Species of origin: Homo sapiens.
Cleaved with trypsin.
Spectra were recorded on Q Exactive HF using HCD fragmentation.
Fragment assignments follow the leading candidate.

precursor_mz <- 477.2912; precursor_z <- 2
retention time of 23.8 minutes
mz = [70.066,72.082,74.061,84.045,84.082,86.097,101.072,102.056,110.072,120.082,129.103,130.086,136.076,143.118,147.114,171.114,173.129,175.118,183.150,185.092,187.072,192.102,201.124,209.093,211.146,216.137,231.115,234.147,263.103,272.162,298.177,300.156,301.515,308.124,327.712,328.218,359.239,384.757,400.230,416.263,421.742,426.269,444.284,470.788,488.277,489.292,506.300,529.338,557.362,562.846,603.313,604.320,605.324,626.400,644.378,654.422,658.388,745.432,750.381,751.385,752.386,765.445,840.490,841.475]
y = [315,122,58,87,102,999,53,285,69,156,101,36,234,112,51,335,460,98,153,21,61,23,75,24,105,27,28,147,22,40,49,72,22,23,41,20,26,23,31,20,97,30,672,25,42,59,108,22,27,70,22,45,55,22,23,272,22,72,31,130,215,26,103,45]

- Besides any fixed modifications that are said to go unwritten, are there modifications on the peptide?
  The answer is no.

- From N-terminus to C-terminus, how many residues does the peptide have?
  9 residues in total.

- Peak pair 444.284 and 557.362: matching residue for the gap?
  The gap comes to 113.078. The residue that fits is leucine or isoleucine (L/I), residue mass 113.084.

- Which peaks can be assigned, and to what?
  y_1 +K 147.114
y_2 +S 234.147
y_4 +PI 444.284
y_5 +I 557.362
y_6 +P 654.422
y_6(2+) 327.712
y_8 +GE 840.490
b_2 +LG 171.114
b_3 +E 300.156
y_1-H2O 129.103
y_1-NH3 130.086
y_2-H2O 216.137
y_4-H2O 426.269
y_7-H2O 765.445
a_2 143.118
a_3 272.162
int IS-CO 173.129
int PI-CO 183.150
int GE 187.072
int IS 201.124
int PI 211.146
int PIS 298.177
imm(P) 70.066
imm(E-H2O) 84.045
imm(K-NH3) 84.082
imm(L/I) 86.097
imm(E) 102.056

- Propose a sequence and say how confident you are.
  LGEPIPISK
Reliability: 0.99

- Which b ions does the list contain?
  b2 and b3.

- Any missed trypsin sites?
  There are none.